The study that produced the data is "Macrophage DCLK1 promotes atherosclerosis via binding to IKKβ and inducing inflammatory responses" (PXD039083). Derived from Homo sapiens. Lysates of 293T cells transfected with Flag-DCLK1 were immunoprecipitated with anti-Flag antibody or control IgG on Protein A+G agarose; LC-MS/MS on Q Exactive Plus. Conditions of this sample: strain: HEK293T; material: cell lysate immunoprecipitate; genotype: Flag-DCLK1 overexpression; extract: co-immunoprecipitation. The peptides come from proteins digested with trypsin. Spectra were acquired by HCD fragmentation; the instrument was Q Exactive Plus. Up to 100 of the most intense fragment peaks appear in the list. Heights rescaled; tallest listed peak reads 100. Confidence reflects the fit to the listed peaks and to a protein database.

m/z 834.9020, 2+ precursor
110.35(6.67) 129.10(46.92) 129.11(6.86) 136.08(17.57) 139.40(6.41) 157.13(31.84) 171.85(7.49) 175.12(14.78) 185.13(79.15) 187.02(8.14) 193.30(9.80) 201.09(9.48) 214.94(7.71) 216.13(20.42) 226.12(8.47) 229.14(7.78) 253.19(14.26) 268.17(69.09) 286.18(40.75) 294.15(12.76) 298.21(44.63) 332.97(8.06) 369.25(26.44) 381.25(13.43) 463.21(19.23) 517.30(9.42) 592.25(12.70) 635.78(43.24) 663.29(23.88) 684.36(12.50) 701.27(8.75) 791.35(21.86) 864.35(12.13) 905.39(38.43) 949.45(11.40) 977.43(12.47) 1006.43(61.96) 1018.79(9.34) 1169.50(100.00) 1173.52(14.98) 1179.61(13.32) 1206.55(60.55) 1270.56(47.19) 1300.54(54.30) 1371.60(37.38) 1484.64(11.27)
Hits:
1. ALLAMYTNQAEQC(cam)R (confidence 0.90)
Mods: carbamidomethylation on C13
Monoisotopic mass: 1667.7760 Da
Backbone bonds with an ion: 11 of 13
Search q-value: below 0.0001
Protein match: Signal recognition particle subunit SRP72 (SRP72, O76094)
Location: 311-324
Species: Homo sapiens
Order not shown by the fragments: A1-L2, Q12-C13
Ion assignments: 175.12 y1, 463.21 y3, 592.25 y4, 663.29 y5, 791.35 y6, 905.39 y7, 1006.43 y8, 1169.50 y9, 1300.54 y10, 1484.64 y12, 185.13 b2, 298.21 b3, 369.25 b4, 157.13 a2, 201.09 int AE, 136.08 Y immonium